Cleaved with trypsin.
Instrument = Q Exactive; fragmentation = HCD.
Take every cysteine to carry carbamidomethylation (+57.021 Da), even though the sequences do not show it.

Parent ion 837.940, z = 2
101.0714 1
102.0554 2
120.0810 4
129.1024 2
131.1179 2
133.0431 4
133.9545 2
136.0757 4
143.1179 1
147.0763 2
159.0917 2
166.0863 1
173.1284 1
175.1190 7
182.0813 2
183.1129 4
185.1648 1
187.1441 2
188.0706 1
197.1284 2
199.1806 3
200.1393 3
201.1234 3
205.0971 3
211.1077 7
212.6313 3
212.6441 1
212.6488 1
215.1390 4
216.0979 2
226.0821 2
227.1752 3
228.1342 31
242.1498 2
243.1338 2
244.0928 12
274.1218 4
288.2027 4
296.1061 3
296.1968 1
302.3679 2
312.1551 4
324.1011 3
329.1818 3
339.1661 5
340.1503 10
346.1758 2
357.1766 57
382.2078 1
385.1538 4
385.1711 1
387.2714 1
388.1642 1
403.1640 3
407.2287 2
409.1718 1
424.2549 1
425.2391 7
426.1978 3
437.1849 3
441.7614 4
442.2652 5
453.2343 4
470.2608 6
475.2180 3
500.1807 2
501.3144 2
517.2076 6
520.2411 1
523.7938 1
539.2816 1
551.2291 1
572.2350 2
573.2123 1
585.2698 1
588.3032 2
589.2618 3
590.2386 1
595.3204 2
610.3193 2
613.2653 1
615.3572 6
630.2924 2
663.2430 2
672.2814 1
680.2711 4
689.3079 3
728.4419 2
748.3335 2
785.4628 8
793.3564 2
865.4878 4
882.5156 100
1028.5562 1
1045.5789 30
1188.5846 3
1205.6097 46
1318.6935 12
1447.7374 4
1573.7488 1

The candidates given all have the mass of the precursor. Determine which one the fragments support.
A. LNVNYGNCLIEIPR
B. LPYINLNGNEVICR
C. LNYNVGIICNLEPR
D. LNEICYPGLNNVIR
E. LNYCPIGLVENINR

D fits best. Matched ions (b and y): 3 for A, 2 for B, 3 for C, 18 for D and 4 for E.

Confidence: 99%
Marked peaks: E immonium (102.0554), C(cam) immonium (133.0431), Y immonium (136.0757), y1 (175.1190), a2 (200.1393), b2-NH3 (211.1077), int(EI-CO) (215.1390), int(NE-CO) (216.0979), int(NE-H2O) (226.0821), b2 (228.1342), int(EI) (243.1338), int(NE) (244.0928), int(IC) (274.1218), y2 (288.2027), int(CY-CO) (296.1061), int(CY) (324.1011), a3 (329.1818), b3-H2O (339.1661), b3-NH3 (340.1503), b3 (357.1766), int(PGLN) (382.2078), int(EIC-H2O) (385.1538), y3 (387.2714), int(EIC) (403.1640), int(ICY) (437.1849), y8^2+ (441.7614), a4 (442.2652), b4-NH3 (453.2343), b4 (470.2608), y4 (501.3144), int(NEIC) (517.2076), int(PGLNNV) (595.3204), b5-NH3 (613.2653), y5 (615.3572), b5 (630.2924), y6 (728.4419), y7 (785.4628), b6 (793.3564), y8-NH3 (865.4878), y8 (882.5156), y9-NH3 (1028.5562), y9 (1045.5789), y10-NH3 (1188.5846), y10 (1205.6097), y11 (1318.6935), y12 (1447.7374)